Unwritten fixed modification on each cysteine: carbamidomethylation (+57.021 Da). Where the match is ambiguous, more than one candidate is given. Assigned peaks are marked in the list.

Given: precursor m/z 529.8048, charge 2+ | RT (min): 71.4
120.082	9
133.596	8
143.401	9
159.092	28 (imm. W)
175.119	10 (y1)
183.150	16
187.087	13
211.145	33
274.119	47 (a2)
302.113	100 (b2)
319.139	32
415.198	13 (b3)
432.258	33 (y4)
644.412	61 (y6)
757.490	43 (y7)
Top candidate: DWLLVLSGR
Estimated probability: 99%
Chemical formula: C49H79N13O13
Error: +2.8 ppm
Backbone bonds with an ion: 4 of 8
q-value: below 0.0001
Protein match: Transcriptional regulator, TetR family (BruAb1_1377, Q57CC6)
Order not fixed by the main ion series: D1-W2, L4-V5, L6-G8

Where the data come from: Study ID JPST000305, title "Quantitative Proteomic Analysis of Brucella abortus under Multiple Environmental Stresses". Sample from Brucella abortus. The protein sample was treated with trypsin for digestion. Instrument of acquisition: Q Exactive.